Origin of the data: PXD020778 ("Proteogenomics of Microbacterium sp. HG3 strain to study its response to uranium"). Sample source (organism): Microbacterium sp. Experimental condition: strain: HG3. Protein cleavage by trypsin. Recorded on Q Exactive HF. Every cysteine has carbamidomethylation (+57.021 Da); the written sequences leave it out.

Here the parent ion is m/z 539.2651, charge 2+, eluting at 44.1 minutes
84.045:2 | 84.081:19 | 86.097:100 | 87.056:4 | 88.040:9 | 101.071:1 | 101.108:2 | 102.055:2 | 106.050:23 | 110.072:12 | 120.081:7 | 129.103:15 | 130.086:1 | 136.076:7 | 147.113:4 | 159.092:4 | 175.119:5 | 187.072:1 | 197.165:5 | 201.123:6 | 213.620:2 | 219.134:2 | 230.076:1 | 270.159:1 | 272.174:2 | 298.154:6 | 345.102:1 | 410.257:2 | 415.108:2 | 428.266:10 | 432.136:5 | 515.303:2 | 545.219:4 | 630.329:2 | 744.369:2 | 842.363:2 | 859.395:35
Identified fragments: 106.050 is y1+ +S, 219.134 is y2+ +L, 428.266 is b3+ +KWL, 515.303 is b4+ +S, 630.329 is b5+ +D, 744.369 is b6+ +N, 859.395 is b7+ +D, 88.040 is y1-H2O+, 201.123 is y2-H2O+, 545.219 is y5-H2O+, 298.154 is b2-NH3+, 410.257 is b3-H2O+, 842.363 is b7-NH3+, 101.108 is a1+, 230.076 is DN internal, 432.136 is SDND internal, 84.081 is immonium K-NH3, 86.097 is immonium L/I, 87.056 is immonium N, 159.092 is immonium W
First choice: KWLSDNDLS
Confidence in the match: very high
Chemical formula: C47H72N12O17
Precursor mass error: +1.7 ppm
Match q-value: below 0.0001
Neutral mass: 1076.516 Da